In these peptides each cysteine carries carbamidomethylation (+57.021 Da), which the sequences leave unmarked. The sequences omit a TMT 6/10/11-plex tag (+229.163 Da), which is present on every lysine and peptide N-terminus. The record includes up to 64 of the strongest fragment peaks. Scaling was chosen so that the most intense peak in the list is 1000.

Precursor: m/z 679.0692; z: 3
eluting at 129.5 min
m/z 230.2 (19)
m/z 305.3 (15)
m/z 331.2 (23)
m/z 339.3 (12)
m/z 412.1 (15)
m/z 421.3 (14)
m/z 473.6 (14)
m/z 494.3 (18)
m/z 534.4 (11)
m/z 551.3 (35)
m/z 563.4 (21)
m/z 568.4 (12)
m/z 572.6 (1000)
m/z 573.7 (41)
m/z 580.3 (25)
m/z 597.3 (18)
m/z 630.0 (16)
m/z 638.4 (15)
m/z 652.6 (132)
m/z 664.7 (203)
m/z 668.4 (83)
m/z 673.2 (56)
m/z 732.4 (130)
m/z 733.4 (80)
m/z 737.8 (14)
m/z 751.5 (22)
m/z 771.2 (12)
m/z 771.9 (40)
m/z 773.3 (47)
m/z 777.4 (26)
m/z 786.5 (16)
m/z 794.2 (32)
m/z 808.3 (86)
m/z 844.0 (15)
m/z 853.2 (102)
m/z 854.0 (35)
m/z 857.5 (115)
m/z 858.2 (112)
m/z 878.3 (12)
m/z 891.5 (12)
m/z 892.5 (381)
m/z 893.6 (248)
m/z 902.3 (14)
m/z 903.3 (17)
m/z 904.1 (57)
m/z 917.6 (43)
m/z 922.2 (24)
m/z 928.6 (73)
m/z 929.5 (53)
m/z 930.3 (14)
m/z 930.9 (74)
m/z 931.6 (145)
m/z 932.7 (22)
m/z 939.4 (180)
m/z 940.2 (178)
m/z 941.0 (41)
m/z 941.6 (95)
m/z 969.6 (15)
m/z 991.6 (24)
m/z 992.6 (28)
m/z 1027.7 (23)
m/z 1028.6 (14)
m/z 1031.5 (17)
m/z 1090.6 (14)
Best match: TYGLLDVVGRPTIVFR (99%)
Chemical formula: C92[13C]4H156N23[15N]O24 | Calculated mass: 2034.1829 Da | Precursor mass error: +1.4 ppm | Matched intensity: 59% | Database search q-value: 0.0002 | Source protein: Dolichyl-diphosphooligosaccharide--protein glycosyltransferase subunit 1 (PAPYR_1777, A0ABQ8UTC9) | Location: 434-449 | Neutral mass: 2034.186 Da | Order not fixed by the main ion series: Y2-G3, V8-R10, P11-T12
Labelled peaks: 331.2 [b1], 551.3 [b3], 572.6 [y10++], 652.6 [b10++], 673.2 [parent-H2O+++], 732.4 [y6], 733.4 [y6 iso1], 751.5 [b12++], 777.4 [b5], 808.3 [b13++], 853.2 [y15++], 857.5 [b14++], 892.5 [b6], 893.6 [b6 iso1], 928.6 [y8-NH3], 929.5 [y8-NH3 iso1], 930.9 [b15++], 991.6 [b7]

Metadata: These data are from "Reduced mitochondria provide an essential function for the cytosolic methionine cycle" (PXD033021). The origin of the sample is Paratrimastix pyriformis. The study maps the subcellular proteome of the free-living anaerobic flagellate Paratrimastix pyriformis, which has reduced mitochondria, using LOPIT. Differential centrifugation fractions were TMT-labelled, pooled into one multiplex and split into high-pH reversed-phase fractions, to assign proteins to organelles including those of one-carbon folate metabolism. Experimental condition: material: cells; tmt channels: differential centrifugation subcellular fractions (LOPIT). The digest was prepared with trypsin. The peptide ions were fragmented by CID; the mass spectrometer was Orbitrap Fusion. Fragment m/z values are accurate only to about 0.5.